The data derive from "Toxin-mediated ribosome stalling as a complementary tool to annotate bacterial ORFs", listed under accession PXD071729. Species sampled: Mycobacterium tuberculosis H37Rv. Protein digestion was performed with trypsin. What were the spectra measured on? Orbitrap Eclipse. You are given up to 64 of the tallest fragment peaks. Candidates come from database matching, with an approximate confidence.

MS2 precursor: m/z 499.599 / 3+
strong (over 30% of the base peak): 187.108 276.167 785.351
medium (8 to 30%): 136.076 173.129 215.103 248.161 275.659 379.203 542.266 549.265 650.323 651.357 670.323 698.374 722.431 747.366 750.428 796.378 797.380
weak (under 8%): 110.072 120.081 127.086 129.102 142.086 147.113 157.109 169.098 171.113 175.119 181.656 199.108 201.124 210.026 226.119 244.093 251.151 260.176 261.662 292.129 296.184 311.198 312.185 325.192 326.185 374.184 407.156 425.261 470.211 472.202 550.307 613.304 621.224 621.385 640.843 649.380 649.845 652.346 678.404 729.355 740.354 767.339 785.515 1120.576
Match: TPARPQVPTASDTR [99%]
Molecular formula: C62H105N21O22 | Calculated mass: 1495.7743 Da | Matched intensity: 27% | Bond coverage: 7 of 13 | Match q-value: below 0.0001 | Observed mass: 1495.775 Da
Assignments: y1 at 175.119, y2 at 276.167, y5 at 549.265, y7 at 747.366, y7²⁺ at 374.184, y12²⁺ at 649.845, y13²⁺ at 698.374, b2 at 199.108, b6 at 651.357, b6²⁺ at 326.185, b7 at 750.428, y1-H2O at 157.109, y7-H2O at 729.355, y12-H2O²⁺ at 640.843, a2 at 171.113, a7 at 722.431, PTASD internal at 472.202, PARPQV internal at 649.380
Likely also present: DVDGAYMTK, charge 2, m/z 500.23; its peaks: y1 at 147.113, b2 at 215.103, y2 at 248.161, y3 at 379.203, y4 at 542.266, y5 at 613.304, y6 at 670.323, y7 at 785.351